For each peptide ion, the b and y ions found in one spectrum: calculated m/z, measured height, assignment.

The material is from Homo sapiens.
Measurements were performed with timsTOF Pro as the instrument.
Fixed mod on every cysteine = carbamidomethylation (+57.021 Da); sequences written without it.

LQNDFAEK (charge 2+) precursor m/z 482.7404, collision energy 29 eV
723.3308		100 (y6)
276.1554		68 (y2)
347.1925		67 (y3)
851.3893		60 (y7)
609.2878		59 (y5)
494.2609		36 (y4)

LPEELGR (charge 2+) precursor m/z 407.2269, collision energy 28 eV
603.3097		100 (y5)
474.2671		92 (y4)
345.2245		77 (y3)
232.1404		51 (y2)
700.3624		39 (y6)

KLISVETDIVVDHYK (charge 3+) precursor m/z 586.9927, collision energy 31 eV
760.3988		100 (y6)
1218.6001		89 (y10)
442.3024		87 (b4)
988.5098		77 (y8)
886.4880		76 (b8)
562.2620		65 (y4)
447.2350		61 (y3)
771.4611		58 (b7)
661.3304		56 (y5)
999.5721		55 (b9)
873.4829		49 (y7)
670.4134		44 (b6)
1098.6405		43 (b10)
1089.5575		26 (y9)
541.3708		19 (b5)

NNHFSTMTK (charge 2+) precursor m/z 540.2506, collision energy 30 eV
248.1605		100 (y2)
851.4080		83 (y7)
480.2487		82 (y4)
379.2010		76 (y3)
567.2807		59 (y5)
701.3002		50 (b6)
366.1520		49 (b3)
714.3491		49 (y6)
513.2205		47 (b4)
832.3406		25 (b7)

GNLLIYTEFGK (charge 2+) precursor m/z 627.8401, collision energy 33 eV
351.2027		100 (y3)
581.2930		95 (y5)
857.4404		64 (y7)
744.3563		61 (y6)
285.1557		55 (b3)
398.2398		50 (b4)
970.5244		47 (y8)
480.2453		32 (y4)

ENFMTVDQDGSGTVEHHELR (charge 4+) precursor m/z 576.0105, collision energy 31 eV
611.3022		100 (y11²⁺)
391.1612		96 (b3)
554.3045		91 (y4)
417.2456		60 (y3)
691.3634		59 (y5)
890.4164		53 (y16²⁺)
582.7914		51 (y10²⁺)
288.2030		50 (y2)
732.8449		49 (y13²⁺)
244.0928		48 (b2)
539.2755		48 (y9²⁺)
346.1854		46 (y5²⁺)
820.4060		44 (y6)
1020.5221		42 (y8)
510.7647		41 (y8²⁺)
919.4744		38 (y7)
1077.5436		38 (y9)
460.2408		38 (y7²⁺)
837.3447		38 (b7)
522.2017		37 (b4)
668.8157		37 (y12²⁺)
790.3584		35 (y14²⁺)
722.3178		34 (b6)
623.2494		31 (b5)
839.8926		28 (y15²⁺)

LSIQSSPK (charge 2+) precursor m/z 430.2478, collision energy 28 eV
746.4043		100 (y7)
546.2882		51 (y5)
331.1976		48 (y3)
529.2980		46 (b5)
244.1656		41 (y2)
418.2296		41 (y4)
659.3723		36 (y6)